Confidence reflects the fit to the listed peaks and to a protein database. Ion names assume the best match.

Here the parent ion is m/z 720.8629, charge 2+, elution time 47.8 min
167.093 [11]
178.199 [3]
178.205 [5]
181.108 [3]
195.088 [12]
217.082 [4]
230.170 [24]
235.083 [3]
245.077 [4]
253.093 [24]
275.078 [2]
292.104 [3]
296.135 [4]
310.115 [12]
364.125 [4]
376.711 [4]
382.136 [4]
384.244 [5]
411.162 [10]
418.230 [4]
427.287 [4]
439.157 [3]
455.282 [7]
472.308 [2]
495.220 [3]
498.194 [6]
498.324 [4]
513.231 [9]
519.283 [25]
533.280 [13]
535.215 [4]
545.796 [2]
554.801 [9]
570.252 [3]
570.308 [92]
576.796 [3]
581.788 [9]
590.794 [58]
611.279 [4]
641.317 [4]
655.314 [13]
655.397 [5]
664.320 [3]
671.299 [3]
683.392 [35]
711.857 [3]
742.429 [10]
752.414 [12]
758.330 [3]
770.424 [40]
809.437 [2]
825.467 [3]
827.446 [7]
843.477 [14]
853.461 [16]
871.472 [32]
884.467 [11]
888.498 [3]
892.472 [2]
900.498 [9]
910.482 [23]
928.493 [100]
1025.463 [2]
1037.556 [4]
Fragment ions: 513.231 y4; 570.252 y5 +G; 671.299 y6 +T; 758.330 y7 +S; 384.244 b2 +(+229.16)-PG; 455.282 b3 +A; 570.308 b4 +D; 683.392 b5 +L; 770.424 b6 +S; 871.472 b7 +T; 928.493 b8 +G; 533.280 b9^2 +H; 590.794 b10^2 +D; 655.314 b11^2 +E; 495.220 y4-18; 752.414 b6-18; 853.461 b7-18; 910.482 b8-18; 581.788 b10-18^2; 427.287 a3; 655.397 a5; 742.429 a6; 843.477 a7; 900.498 a8; 711.857 p-18^2; 167.093 int(GH-28); 195.088 int(GH); 217.082 int(DE-28); 245.077 int(DE); 253.093 int(HD); 296.135 int(TGH); 310.115 int(GHD); 364.125 int(HDE-18); 382.136 int(HDE); 411.162 int(TGHD); 439.157 int(GHDE); 230.170 cleaved tag
Ranked matches: {"(+229.16)-PGADLSTGHDEL": "firm"}
PTMs: a TMT 6/10/11-plex tag on the N-terminus
Chemical formula: C58[13C]4H98N15[15N]O23
Share of listed intensity explained: 83%
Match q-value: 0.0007
Protein: Stromal cell-derived factor 2-like protein 1 (Sdf2l1, Q9ESP1)
Position in protein: 210-221
Neutral mass: 1439.711 Da

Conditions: The sample material stems from Mus musculus. Conditions of this sample: run type: fraction series; material: liver; genotype: Hlcs floxed; time: 24 h fasted; tmt mix: eGFP-injected control and iCre-injected Hlcs liver knockout; fraction: 7. Enzyme used for proteolysis: trypsin. Fragmentation was carried out by HCD, with Orbitrap Fusion Lumos as the instrument.